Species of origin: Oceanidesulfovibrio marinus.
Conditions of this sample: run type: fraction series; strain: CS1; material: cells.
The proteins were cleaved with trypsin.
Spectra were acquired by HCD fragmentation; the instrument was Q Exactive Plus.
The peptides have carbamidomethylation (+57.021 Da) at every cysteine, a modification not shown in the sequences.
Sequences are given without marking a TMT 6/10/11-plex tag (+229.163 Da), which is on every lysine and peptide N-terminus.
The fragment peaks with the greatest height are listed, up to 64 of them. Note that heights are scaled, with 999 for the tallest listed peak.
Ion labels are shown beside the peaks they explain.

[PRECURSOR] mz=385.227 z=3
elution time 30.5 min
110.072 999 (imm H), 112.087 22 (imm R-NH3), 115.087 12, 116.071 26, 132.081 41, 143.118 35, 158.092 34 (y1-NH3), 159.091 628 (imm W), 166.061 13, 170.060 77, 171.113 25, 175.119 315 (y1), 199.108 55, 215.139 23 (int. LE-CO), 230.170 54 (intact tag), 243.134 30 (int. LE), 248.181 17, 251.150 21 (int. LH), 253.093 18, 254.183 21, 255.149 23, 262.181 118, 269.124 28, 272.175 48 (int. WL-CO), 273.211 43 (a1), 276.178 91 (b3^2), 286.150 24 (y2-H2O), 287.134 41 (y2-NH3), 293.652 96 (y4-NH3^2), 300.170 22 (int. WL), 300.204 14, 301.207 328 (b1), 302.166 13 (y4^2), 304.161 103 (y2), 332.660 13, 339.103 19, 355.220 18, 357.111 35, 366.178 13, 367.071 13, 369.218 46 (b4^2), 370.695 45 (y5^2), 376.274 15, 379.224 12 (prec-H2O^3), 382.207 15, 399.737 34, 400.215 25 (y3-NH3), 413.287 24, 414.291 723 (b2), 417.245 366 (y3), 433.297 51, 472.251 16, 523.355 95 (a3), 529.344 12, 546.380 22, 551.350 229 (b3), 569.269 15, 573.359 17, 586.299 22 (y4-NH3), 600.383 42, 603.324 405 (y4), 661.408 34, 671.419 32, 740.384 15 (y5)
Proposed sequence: ALHWLER
Est. probability: 99%
Close rivals: none close
Chemical formula: C51[13C]4H85N14[15N]O12
Calculated monoisotopic mass: 1152.6607 Da
Explained intensity: 84%
Bond coverage: 6 of 6
Source protein: Malto-oligosyltrehalose trehalohydrolase (treZ, A0ABX6NFE9)
Protein's organism: Oceanidesulfovibrio marinus
Measured neutral mass: 1152.659 Da
Cleavage: one end was not made by the enzyme